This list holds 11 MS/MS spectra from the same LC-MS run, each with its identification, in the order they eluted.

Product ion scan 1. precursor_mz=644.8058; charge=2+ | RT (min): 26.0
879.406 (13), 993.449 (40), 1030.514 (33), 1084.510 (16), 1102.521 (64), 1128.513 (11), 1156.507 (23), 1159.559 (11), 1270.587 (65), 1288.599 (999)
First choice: EENRAEAQRW (prob. 90%)
Peaks accounted for: 1288.599: precursor, 1030.514: y8, 1084.510: b9, 1159.559: y9

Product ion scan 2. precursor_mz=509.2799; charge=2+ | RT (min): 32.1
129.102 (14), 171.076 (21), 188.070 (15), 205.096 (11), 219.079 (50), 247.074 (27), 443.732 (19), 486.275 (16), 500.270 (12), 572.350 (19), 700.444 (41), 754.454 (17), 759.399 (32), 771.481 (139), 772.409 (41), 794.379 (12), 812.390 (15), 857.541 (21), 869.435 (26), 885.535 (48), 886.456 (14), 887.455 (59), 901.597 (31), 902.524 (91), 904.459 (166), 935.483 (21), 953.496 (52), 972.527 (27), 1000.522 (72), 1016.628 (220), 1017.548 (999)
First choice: DMAKRVANL (prob. 99%)
Peaks accounted for: 1017.548: precursor, 771.481: y7, 902.524: y8, 219.079: a2, 700.444: y6, 772.409: b7, 247.074: b2, 869.435: b8-NH3, 443.732: b8²⁺, 572.350: y5, 754.454: y7-NH3, 886.456: b8, 500.270: precursor-H2O²⁺

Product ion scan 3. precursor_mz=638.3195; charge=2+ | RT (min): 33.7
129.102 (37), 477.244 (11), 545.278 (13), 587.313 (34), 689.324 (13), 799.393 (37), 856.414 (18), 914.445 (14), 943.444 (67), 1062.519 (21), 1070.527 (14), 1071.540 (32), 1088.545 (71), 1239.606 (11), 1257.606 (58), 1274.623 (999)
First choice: RESLTPDGSKW (prob. 90%)
Peaks accounted for: 943.444: b9, 799.393: b7, 587.313: b5, 1071.540: b10, 856.414: b8, 689.324: y6, 477.244: y4

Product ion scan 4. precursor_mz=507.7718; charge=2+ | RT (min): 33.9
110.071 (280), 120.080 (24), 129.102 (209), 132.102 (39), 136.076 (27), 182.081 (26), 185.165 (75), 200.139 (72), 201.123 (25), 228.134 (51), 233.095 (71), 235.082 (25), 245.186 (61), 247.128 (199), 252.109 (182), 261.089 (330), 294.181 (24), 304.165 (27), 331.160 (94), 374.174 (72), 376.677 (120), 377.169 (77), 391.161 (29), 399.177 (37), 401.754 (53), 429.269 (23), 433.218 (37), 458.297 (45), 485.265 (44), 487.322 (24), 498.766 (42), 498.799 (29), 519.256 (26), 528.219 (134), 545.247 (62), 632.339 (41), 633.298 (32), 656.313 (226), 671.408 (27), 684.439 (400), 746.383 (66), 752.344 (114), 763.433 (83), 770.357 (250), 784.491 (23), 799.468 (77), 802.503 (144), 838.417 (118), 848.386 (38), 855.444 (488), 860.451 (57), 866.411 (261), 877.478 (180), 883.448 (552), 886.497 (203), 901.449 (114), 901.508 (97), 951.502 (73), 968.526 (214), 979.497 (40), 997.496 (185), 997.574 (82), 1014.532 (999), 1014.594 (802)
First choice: HNFEKNLL (prob. 99%)
Peaks accounted for: 1014.532: precursor, 883.448: b7, 855.444: a7, 110.071: imm(H), 866.411: b7-NH3, 770.357: b6, 656.313: b5, 252.109: b2, 877.478: y7, 528.219: b4, 376.677: b6-H2O²⁺, 752.344: b6-H2O, 763.433: y6, 377.169: b6-NH3²⁺, 245.186: y2, 860.451: y7-NH3, 498.766: precursor-H2O²⁺, 132.102: y1, 399.177: b3, 433.218: b7-H2O²⁺, 391.161: int NFE, 519.256: int NFEK, 235.082: b2-NH3, 487.322: y4, 120.080: imm(F)
Likely interfering peptide: KSDPSIVRL, charge 2, m/z 507.80; its peaks: 331.160: b3, 684.439: y6, 799.468: y7, 886.497: y8

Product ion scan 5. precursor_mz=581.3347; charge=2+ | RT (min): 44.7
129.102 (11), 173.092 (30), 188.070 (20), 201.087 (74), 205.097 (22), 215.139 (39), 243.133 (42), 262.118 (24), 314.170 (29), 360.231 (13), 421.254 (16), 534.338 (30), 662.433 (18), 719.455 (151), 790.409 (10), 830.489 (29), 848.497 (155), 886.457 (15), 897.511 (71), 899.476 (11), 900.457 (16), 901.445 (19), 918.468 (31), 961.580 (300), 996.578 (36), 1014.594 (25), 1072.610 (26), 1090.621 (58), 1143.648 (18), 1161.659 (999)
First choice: AELEGKLRVF (prob. 99%)
Peaks accounted for: 1161.659: precursor, 961.580: y8, 848.497: y7, 719.455: y6, 201.087: b2, 897.511: b8, 1090.621: y9, 243.133: int EL, 215.139: int EL-CO, 996.578: b9, 173.092: a2, 534.338: y4, 830.489: y7-H2O, 314.170: b3, 1072.610: y9-H2O, 662.433: y5, 421.254: y3, 360.231: y6²⁺

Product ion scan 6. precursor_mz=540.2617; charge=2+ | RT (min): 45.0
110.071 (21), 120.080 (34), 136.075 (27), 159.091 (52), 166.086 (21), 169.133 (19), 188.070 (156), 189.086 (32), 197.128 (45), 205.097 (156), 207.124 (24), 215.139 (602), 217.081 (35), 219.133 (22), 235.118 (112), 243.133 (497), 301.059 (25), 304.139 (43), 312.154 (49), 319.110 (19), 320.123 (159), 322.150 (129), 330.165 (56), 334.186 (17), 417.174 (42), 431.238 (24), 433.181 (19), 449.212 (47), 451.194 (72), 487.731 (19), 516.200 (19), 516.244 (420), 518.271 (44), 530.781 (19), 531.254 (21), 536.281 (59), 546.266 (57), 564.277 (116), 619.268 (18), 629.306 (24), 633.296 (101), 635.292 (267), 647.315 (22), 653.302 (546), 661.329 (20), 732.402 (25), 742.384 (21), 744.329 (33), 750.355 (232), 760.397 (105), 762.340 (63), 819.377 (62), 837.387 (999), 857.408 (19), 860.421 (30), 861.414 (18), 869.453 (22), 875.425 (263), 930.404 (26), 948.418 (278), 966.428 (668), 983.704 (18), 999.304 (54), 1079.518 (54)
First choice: IESPHPVDW (prob. 99%)
Peaks accounted for: 837.387: y7, 966.428: y8, 215.139: a2, 653.302: y5, 243.133: b2, 516.244: y4, 948.418: y8-H2O, 635.292: y5-H2O, 875.425: b8, 750.355: y6, 320.123: y2, 205.097: y1, 322.150: int SPH, 564.277: b5, 235.118: int PH, 760.397: b7, 451.194: int ESPH, 819.377: y7-H2O, 536.281: a5, 546.266: b5-H2O, 330.165: b3, 1079.518: precursor, 159.091: imm(W), 312.154: b3-H2O, 449.212: int HPVD, 197.128: int PV, 304.139: int SPH-H2O, 217.081: int ES, 189.086: int ES-CO, 732.402: a7, 431.238: int PHPV, 207.124: int PH-CO, 531.254: precursor-H2O²⁺, 742.384: b7-H2O, 110.071: imm(H), 661.329: b6, 169.133: int PV-CO, 857.408: b8-H2O, 334.186: int HPV

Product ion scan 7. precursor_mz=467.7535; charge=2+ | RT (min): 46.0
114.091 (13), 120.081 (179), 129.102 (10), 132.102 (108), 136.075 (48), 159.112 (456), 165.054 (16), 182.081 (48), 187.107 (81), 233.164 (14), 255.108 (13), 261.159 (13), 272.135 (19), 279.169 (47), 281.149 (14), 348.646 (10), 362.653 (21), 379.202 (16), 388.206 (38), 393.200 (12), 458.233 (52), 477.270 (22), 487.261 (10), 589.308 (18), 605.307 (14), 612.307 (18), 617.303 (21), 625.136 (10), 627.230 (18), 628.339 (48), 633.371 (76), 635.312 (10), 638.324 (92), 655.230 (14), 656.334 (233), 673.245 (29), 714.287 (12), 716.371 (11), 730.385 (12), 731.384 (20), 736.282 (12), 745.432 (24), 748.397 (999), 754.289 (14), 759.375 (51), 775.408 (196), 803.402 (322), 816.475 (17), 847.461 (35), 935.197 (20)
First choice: SVDRPTFL (prob. 99%)
Peaks accounted for: 748.397: y6, 159.112: a2, 803.402: b7, 656.334: b6, 775.408: a7, 120.081: imm(F), 132.102: y1, 638.324: b6-H2O, 187.107: b2, 633.371: y5, 458.233: b4, 628.339: a6, 279.169: y2, 847.461: y7, 477.270: y4, 272.135: int DR, 261.159: y2-H2O, 114.091: y1-H2O, 393.200: b7-H2O²⁺, 730.385: y6-H2O

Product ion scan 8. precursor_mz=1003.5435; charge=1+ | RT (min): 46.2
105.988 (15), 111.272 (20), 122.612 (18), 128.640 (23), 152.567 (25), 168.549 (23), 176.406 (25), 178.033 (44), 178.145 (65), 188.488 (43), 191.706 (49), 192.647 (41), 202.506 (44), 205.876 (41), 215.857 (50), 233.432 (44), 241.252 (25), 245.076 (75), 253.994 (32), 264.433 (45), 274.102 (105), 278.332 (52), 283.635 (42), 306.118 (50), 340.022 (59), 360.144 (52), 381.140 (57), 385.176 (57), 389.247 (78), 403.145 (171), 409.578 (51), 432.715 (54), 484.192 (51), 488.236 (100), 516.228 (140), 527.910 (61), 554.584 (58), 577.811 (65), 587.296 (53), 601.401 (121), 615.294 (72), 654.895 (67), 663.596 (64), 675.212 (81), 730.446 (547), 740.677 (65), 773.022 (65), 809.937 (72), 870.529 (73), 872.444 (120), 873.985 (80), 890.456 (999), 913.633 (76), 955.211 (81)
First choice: SADELVTRI (prob. 99%)
Peaks accounted for: 730.446: y6, 403.145: b4, 516.228: b5, 601.401: y5, 872.444: b8, 274.102: b3, 488.236: a5, 389.247: y3, 615.294: b6

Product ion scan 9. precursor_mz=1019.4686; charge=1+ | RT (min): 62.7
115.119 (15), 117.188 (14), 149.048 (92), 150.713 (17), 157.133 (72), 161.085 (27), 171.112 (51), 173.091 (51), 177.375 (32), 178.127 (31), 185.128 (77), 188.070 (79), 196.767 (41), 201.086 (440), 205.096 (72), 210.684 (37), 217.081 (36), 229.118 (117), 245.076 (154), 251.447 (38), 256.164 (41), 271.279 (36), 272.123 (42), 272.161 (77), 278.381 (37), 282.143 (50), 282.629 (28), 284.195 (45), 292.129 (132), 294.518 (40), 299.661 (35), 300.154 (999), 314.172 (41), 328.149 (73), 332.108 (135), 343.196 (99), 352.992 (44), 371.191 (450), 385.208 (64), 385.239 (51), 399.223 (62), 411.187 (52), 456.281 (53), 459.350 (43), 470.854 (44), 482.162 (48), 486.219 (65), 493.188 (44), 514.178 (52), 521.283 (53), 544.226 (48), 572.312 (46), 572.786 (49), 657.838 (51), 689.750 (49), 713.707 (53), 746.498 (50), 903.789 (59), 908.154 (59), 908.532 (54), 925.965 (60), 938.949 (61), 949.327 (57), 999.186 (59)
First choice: AEVAIDESW (prob. 98%)
Peaks accounted for: 300.154: b3, 371.191: b4, 201.086: b2, 245.076: int DE, 332.108: int DES, 292.129: y2, 229.118: int EV, 343.196: a4, 185.128: int AI, 272.161: a3, 205.096: y1, 157.133: int AI-CO, 399.223: int VAID, 171.112: int VA, 173.091: a2, 284.195: int VAI, 217.081: int ES

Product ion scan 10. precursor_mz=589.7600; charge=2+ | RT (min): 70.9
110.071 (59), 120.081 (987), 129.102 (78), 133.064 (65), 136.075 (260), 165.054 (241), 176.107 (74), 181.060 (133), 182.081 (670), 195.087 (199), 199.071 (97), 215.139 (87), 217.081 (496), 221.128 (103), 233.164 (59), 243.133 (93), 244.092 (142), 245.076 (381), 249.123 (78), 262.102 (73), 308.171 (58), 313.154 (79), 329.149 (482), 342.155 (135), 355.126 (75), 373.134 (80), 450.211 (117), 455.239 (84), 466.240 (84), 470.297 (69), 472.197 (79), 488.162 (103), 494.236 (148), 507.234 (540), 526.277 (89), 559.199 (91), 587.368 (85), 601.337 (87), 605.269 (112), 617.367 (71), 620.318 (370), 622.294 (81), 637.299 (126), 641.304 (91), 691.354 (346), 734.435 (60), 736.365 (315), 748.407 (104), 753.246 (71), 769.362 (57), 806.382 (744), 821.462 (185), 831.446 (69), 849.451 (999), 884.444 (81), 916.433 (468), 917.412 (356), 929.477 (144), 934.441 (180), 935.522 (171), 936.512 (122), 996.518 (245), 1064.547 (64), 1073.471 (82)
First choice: DEQDALGHFF (prob. 99%)
Peaks accounted for: 120.081: imm(F), 806.382: y7, 507.234: y4, 217.081: a2, 916.433: y8-H2O, 245.076: b2, 620.318: y5, 917.412: y8-NH3, 691.354: y6, 195.087: int GH, 934.441: y8, 244.092: int QD, 342.155: int GHF, 450.211: y3, 488.162: b4, 559.199: b5, 455.239: int LGHF, 373.134: b3, 313.154: y2, 355.126: b3-H2O, 110.071: imm(H), 308.171: int LGH

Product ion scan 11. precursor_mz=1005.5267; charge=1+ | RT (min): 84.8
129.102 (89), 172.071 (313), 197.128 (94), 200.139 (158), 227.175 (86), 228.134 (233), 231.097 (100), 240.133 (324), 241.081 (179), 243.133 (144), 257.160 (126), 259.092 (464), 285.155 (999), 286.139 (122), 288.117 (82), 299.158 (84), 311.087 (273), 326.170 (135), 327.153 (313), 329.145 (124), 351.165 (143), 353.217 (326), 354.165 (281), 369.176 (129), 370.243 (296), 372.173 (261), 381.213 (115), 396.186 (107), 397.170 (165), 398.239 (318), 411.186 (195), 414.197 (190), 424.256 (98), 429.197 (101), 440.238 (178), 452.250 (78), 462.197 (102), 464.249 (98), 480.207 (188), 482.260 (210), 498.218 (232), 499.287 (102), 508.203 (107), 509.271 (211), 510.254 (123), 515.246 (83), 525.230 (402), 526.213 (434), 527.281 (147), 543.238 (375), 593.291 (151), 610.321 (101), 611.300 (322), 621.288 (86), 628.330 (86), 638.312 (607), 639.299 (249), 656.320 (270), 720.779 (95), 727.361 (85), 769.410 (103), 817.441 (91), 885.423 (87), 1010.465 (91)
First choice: EEIGNILAF (prob. 99%)
Peaks accounted for: 285.155: int IGN, 638.312: b6-H2O, 259.092: b2, 526.213: b5-NH3, 525.230: b5-H2O, 543.238: b5, 398.239: int IGNI, 656.320: b6, 372.173: b3, 639.299: b6-NH3, 411.186: b4-H2O, 414.197: int EIGN, 769.410: b7, 429.197: b4, 231.097: a2, 628.330: a6, 515.246: a5

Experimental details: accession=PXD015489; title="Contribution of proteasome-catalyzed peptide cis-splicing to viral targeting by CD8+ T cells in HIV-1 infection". In terms of species, the sample is from Homo sapiens. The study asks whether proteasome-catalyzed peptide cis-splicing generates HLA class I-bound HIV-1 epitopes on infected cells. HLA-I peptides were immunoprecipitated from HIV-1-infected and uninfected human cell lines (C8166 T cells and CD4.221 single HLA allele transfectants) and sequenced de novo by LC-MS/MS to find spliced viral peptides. Sample details: strain: C8166; material: T cell line cells; treatment: HIV-1 IIIB infection; extract: HLA class I-bound peptides (W6/32 immunoprecipitation). The peptides under study were measured in the absence of a protease digestion step. The mass spectrometer was Orbitrap Fusion Lumos.